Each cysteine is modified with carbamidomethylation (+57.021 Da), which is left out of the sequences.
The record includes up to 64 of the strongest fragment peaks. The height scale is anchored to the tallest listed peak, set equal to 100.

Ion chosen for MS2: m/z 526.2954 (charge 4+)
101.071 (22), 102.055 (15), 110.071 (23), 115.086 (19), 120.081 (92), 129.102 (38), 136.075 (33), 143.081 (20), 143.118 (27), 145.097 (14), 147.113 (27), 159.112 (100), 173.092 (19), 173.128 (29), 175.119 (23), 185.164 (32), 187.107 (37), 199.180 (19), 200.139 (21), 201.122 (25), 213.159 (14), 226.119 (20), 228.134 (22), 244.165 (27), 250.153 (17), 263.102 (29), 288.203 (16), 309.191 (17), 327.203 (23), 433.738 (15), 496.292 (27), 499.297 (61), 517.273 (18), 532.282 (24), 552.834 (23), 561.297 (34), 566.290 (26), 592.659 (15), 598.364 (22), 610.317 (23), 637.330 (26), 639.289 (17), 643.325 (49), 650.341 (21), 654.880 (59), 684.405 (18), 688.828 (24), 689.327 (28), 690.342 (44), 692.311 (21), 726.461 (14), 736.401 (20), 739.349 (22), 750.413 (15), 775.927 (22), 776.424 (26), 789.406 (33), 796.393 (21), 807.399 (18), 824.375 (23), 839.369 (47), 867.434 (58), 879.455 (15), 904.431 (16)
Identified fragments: 101.071 a1 | 110.071 immonium H | 120.081 immonium F | 175.119 y1 | 200.139 a2 | 228.134 b2 | 250.153 y5^2 | 309.191 b3-18 | 327.203 b3 | 496.292 y10^2 | 499.297 y5 | 552.834 y11^2 | 592.659 y18^3 | 598.364 y6 | 654.880 y13^2 | 726.461 y7 | 775.927 y16^2 | 776.424 y16^2 iso1
Assignment: QVVPQGGQGFIAGHKVPVAGR
Est. probability: 0.99
Calculated monoisotopic mass: 2101.1545 Da
Matched intensity: 30%
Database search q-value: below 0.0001
Precursor neutral mass: 2101.152 Da

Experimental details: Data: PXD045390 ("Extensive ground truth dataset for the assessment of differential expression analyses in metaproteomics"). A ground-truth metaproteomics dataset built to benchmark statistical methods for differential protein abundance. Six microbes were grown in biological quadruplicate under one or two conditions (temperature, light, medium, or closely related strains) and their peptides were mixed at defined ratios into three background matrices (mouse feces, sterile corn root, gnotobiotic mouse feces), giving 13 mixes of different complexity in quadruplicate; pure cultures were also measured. The proteins had been digested by trypsin. The fragmentation method was HCD, and the measurements were made on Orbitrap Exploris 480.